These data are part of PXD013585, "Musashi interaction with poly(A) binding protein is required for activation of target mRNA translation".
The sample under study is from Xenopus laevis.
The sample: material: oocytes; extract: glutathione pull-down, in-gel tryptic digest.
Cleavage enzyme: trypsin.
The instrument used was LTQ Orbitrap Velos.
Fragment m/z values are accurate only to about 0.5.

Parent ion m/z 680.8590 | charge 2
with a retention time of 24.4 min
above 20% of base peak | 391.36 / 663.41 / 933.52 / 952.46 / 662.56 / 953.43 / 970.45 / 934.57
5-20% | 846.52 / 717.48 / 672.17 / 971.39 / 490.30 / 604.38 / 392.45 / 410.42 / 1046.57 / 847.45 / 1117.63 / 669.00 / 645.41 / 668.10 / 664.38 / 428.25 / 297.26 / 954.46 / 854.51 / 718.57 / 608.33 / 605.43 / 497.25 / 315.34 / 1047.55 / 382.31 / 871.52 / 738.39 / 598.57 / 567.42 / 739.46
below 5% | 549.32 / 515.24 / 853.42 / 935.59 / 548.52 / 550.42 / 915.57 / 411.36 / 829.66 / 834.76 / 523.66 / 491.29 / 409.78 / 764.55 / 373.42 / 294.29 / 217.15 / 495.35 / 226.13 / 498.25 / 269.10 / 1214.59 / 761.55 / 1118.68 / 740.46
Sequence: ENALSELNVPFK
Chance of being right: 0.90
Other candidates: ENALSQLDVPFK 0.05
More than one peptide fits the precursor and some of the fragments.
Precursor mass error: +0.0 ppm | Residues the ladder does not order: E1-N2
Peak annotations, assuming the first: 226.13 = b2-H2O; 294.29 = y2; 297.26 = b3-H2O; 391.36 = y3; 392.45 = y3 M+1; 428.25 = b4; 490.30 = y4; 491.29 = y4 M+1; 497.25 = b5-H2O; 515.24 = b5; 604.38 = y5; 605.43 = y5 M+1; 672.17 = parent-H2O(2+); 717.48 = y6; 718.57 = y6 M+1; 846.52 = y7; 847.45 = y7 M+1; 853.42 = b8-H2O; 854.51 = b8-NH3; 871.52 = b8; 915.57 = y8-H2O; 933.52 = y8; 934.57 = y8 M+1; 952.46 = b9-H2O; 953.43 = b9-H2O M+1; 970.45 = b9; 971.39 = b9 M+1; 1046.57 = y9; 1047.55 = y9 M+1; 1117.63 = y10; 1118.68 = y10 M+1; 1214.59 = b11